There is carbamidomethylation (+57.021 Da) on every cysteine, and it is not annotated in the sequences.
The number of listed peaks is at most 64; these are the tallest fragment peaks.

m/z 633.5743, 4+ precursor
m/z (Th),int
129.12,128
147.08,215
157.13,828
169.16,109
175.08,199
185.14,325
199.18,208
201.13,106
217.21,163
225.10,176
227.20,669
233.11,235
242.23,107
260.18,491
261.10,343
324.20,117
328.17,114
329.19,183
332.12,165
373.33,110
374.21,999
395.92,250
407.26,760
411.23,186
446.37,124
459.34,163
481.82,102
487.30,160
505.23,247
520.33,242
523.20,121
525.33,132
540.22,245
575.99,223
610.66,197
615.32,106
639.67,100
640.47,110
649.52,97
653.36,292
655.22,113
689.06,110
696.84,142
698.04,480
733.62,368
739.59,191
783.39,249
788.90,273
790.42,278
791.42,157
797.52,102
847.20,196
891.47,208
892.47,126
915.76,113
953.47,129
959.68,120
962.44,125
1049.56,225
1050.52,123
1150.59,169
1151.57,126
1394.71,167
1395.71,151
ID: ALMEAVSHVQAPFTSATHLEHVR, probability 99%
PTMs: none
Elemental formula: C111H175N33O33S
Calculated monoisotopic mass: 2530.2751 Da
Explained intensity: 48%
Cleavages seen: 18 of 22
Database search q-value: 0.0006
Source protein: Brefeldin A-inhibited guanine nucleotide-exchange protein 1 (ARFGEF1, Q9Y6D6)
Position in protein: 924-946
Taxon: Homo sapiens
Observed mass: 2530.268 Da
Residues the ladder does not order: A1-L2, E4-V6, H21-V22
Annotated peaks: y1+ (175.08), y3+ (411.23), y4+ (540.22), y5+ (653.36), y6+ (790.42), y6++ (395.92), y7+ (891.47), y7++ (446.37), y8+ (962.44), y8++ (481.82), y9+ (1049.56), y10+ (1150.59), y10++ (575.99), y11++ (649.52), y12+ (1394.71), y12++ (698.04), y13++ (733.62), y14++ (797.52), y15++ (847.20), y16++ (915.76), y16+++ (610.66), y20+++ (739.59), y21+++ (783.39), b2+ (185.14), b6+ (615.32), y11-H2O++ (640.47), a2+ or y1-H2O+ (157.13), y6+ iso1 (791.42), y7+ iso1 (892.47), y9+ iso1 (1050.52), y10+ iso1 (1151.57), y12+ iso1 (1395.71)

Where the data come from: The analysed material came from Homo sapiens. Recorded for this sample: run type: fraction series; strain: HCCLM3; material: cultured cells; health: hepatocellular carcinoma; medium: DMEM with 10% fetal bovine serum; extract: whole-cell lysate tryptic peptides, high-pH reversed-phase fractionated; fraction: 1. Digestion enzyme: trypsin. The measurements used Q Exactive HF as the mass spectrometer and HCD for fragmentation. Expect fragment mass errors of up to 0.5 m/z.